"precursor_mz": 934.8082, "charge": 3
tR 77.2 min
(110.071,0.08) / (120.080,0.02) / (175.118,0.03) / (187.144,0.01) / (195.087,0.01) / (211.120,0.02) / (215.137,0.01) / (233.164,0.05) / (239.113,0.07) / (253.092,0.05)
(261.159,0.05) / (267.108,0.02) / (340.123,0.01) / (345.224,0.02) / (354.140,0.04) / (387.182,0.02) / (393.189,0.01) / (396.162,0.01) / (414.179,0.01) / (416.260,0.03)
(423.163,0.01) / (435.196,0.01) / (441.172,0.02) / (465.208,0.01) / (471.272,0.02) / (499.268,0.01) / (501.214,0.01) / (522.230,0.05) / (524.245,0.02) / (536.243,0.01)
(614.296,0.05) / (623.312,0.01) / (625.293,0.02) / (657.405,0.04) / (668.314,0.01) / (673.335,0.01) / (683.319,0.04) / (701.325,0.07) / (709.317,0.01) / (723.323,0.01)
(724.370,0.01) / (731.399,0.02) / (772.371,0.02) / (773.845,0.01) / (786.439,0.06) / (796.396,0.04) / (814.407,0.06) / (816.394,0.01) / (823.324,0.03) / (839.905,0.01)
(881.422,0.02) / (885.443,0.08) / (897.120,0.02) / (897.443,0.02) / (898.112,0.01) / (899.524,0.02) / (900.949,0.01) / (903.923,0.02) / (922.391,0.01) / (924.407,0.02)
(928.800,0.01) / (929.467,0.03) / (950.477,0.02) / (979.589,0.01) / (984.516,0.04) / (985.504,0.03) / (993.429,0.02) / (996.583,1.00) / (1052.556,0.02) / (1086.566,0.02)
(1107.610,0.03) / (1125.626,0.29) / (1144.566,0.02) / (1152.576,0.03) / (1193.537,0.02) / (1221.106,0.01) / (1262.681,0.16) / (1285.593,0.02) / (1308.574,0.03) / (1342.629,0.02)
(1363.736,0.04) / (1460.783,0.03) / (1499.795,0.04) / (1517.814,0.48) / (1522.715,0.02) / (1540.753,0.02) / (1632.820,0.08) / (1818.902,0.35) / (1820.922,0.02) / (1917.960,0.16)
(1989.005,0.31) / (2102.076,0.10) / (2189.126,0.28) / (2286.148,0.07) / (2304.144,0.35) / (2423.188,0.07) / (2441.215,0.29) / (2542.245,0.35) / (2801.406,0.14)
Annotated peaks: y1 +R at 175.118, y3 +GL at 345.224, y4 +A at 416.260, y6 +QL at 657.405, y7 +E at 786.439, y8 +I at 899.524, y9 +P at 996.583, y10 +E at 1125.626, y11 +H at 1262.681, y12 +T at 1363.736, y13 +P at 1460.783, y14 +G at 1517.814, y15 +D at 1632.820, y17 +GE at 1818.902, y18 +V at 1917.960, y19 +A at 1989.005, y20 +I at 2102.076, y21 +S at 2189.126, y22 +D at 2304.144, y22^2 at 1152.576, y23 +H at 2441.215, y23^2 at 1221.106, y24 +T at 2542.245, b2 +IF at 261.159, b4 +TH at 499.268, b5 +D at 614.296, b6 +S at 701.325, b7 +I at 814.407, b8 +A at 885.443, b9 +V at 984.516, b12 +GED at 1285.593, b13 +G at 1342.629, b17^2 at 903.923, y10-H2O at 1107.610, y14-H2O at 1499.795, y17-H2O^2 at 900.949, y18-H2O^2 at 950.477, y21-NH3^2 at 1086.566, y22-H2O at 2286.148, y23-H2O at 2423.188, b6-H2O at 683.319, b7-H2O at 796.396, b15-H2O at 1522.715, a2 at 233.164, a4 at 471.272, a6 at 673.335, p-H2O^3 at 928.800, internal-TH-CO at 211.120, internal-TH at 239.113, internal-HD at 253.092, internal-HE at 267.108, internal-HDS at 340.123, internal-THD at 354.140, internal-GPTH at 393.189, internal-THDS at 441.172, internal-PTHE at 465.208, immonium H at 110.071, immonium F at 120.080
Peptide: IFTHDSIAVGEDGPTHEPIEQLAGLR, probability 0.99
Theoretical neutral mass: 2801.3984 Da
Matched intensity: 87%
Cleavages seen: 21 of 25
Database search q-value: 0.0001
Taxon: Staphylococcus aureus
Neutral mass: 2801.403 Da
Termini: one end was not made by the enzyme
Residues whose order the peaks leave open: I1-F2, G10-E11, Q21-L22, G24-L25

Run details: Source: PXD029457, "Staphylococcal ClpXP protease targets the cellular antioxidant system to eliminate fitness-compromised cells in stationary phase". The sample was obtained from Staphylococcus aureus. 100 µg protein reduced (DTT), alkylated (iodoacetamide), trypsin digested, C18 cleaned; 500 ng on 50 cm PepMap C18 nanoLC, 155 min gradient; Orbitrap Fusion Lumos DDA, HCD, MS1 120k, MS2 30k. Cleavage enzyme: trypsin. Mass spectrometer: Orbitrap Fusion Lumos.